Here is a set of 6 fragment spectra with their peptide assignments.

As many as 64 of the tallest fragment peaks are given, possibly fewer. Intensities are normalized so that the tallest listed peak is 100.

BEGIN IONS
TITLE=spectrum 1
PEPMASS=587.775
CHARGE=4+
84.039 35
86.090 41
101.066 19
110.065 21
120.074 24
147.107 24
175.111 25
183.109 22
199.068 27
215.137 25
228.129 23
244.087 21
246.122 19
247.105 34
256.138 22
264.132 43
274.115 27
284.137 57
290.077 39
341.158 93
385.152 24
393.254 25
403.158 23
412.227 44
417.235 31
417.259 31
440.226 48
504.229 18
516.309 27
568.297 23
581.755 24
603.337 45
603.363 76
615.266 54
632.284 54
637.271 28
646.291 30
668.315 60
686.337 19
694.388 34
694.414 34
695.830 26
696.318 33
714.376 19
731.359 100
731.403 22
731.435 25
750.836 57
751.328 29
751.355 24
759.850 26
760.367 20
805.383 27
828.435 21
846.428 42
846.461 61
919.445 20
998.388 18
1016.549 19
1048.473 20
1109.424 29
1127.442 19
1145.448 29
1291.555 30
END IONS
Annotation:
731.359  b6+
668.315  y5+
750.836  y12-H2O++
632.284  b5+
615.266  b5-NH3+
264.132  a2+
646.291  y10++
1291.555  y10+
751.328  y12-NH3++
637.271  y10-H2O++
274.115  b2-H2O+
805.383  y6+
759.850  y12++
393.254  y3+
581.755  y9++
1048.473  y8+
686.337  y17+++
504.229  int(YPWG)
Possible identities:
* QYPWGVVQVENENHC[Carbamidomethyl]DFVK 90%
Modifications: carbamidomethylation on C15
Elemental formula: C105H150N28O32S
Cleavages seen: 10 of 18

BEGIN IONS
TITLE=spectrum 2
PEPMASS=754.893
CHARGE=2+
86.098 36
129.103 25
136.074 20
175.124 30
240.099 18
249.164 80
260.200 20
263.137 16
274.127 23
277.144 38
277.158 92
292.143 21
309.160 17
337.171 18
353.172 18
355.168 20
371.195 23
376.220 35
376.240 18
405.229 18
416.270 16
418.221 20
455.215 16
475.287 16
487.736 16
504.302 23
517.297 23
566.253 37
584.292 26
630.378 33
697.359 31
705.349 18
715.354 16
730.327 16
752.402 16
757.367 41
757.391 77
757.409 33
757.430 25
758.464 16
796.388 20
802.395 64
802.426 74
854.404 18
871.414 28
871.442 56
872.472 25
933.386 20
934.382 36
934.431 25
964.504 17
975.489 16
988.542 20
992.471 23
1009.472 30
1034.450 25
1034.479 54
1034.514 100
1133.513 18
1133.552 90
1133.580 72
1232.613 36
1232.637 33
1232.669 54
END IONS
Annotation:
277.158  b2+
1133.552  y9+
249.164  a2+
757.391  y6+
1034.479  y8+
86.098  Imm-L/I
376.220  b3+
1232.637  y10+
871.414  y7+
136.074  Imm-Y
854.404  y7-NH3+
475.287  b4+
752.402  b6+
Possible identities:
* YLVVYNPLEQDR 90%
Modifications: none
Elemental formula: C69H105N17O21
Cleavages seen: 5 of 11

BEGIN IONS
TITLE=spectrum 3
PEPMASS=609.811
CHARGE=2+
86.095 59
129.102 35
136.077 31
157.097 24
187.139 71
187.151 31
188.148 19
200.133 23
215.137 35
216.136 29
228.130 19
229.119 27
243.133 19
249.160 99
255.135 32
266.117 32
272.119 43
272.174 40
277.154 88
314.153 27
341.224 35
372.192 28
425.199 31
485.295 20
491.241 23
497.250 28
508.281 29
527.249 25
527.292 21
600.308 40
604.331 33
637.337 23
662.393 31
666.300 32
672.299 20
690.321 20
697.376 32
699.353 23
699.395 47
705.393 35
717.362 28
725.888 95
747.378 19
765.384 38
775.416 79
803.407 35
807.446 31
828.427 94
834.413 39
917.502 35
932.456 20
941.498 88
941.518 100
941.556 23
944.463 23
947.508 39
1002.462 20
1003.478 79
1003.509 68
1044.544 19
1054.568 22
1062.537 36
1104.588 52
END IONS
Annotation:
86.095  Imm-L/I
272.119  b3+
834.413  y7+
947.508  y8+
1062.537  y9+
129.102  a2+
604.331  y5+
372.192  y3-H2O+
157.097  b2+
491.241  y4+
Possible identities:
* GVDLETLTENK 90%
Modifications: none
Elemental formula: C51H87N13O21
Cleavages seen: 5 of 10

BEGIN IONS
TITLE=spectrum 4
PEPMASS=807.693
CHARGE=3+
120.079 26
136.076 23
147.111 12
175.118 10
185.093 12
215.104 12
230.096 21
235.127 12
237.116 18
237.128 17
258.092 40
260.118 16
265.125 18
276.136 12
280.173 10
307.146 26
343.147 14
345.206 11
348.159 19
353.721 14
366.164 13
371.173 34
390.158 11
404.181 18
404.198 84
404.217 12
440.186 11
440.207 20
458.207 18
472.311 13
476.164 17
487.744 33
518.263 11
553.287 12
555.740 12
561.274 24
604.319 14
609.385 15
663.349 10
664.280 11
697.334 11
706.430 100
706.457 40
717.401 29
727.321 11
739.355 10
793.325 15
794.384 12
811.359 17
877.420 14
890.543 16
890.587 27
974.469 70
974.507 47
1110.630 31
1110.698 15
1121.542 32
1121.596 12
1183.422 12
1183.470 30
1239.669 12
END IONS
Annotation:
404.198  y3+
974.469  y8+
371.173  int(PC[Carbamidomethyl]L)
487.744  y8++
1121.542  y9+
717.401  y6+
120.079  Imm-F
307.146  y2+
561.274  y9++
136.076  Imm-Y
348.159  b3-H2O+
458.207  int(PC[Carbamidomethyl]LS)
237.128  a2+
793.325  b7-H2O+
604.319  y5+
877.420  y7+
366.164  b3+
147.111  y1+
1183.422  b10-H2O+
664.280  b6-H2O+
Possible identities:
* TYTVGC[Carbamidomethyl]EEC[Carbamidomethyl]TVFPC[Carbamidomethyl]LSIPC[Carbamidomethyl]K 90%
Modifications: carbamidomethylation on C6, carbamidomethylation on C9, carbamidomethylation on C14 and carbamidomethylation on C19
Elemental formula: C103H161N25O34S4
Cleavages seen: 9 of 19

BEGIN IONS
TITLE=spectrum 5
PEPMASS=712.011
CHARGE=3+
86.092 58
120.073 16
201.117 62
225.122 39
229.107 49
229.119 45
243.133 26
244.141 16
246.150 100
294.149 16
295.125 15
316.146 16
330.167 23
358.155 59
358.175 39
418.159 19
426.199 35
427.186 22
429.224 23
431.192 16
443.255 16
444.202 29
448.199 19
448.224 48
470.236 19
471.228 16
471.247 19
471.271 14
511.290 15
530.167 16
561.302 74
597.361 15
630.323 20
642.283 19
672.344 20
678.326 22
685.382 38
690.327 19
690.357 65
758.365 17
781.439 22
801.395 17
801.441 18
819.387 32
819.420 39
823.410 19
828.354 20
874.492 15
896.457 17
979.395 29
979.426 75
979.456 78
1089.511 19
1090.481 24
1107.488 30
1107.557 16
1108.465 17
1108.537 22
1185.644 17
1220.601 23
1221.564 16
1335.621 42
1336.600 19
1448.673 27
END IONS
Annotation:
979.426  y8+
561.302  y5+
358.155  b3+
225.122  b2-H2O+
819.387  y7+
1107.488  y9+
1448.673  y12+
243.133  b2+
330.167  a3+
672.344  y6-H2O+
471.247  b4+
431.192  y4-NH3+
443.255  a4+
Possible identities:
* [Acetyl]-SLDIQSLDIQC[Carbamidomethyl]EELSDAR 90%
Modifications: acetylation on the N-terminus and carbamidomethylation on C11
Elemental formula: C87H144N24O36S
Cleavages seen: 8 of 17

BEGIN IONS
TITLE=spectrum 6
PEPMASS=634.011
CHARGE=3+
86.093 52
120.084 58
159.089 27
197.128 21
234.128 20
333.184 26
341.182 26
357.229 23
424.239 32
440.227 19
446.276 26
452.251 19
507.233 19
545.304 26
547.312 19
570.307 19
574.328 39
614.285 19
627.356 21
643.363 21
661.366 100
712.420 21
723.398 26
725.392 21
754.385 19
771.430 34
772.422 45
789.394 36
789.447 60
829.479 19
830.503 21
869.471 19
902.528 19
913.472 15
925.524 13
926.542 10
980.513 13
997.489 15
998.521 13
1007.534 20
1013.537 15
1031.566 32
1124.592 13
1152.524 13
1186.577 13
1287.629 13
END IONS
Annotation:
661.366  y6+
574.328  y5+
771.430  y7-H2O+
1031.566  y9+
333.184  y3+
446.276  y4+
723.398  b7-NH3+
627.356  b6+
643.363  y6-H2O+
869.471  b8+
902.528  y8+
1013.537  y9-H2O+
980.513  b9-H2O+
998.521  b9+
Possible identities:
* ISAINQLEEIQSQLASR 90%
Modifications: none
Elemental formula: C80H138N24O29
Cleavages seen: 7 of 16

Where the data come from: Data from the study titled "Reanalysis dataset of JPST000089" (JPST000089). Species sampled: Homo sapiens. The digesting enzyme was trypsin. Spectra from TripleTOF 5600.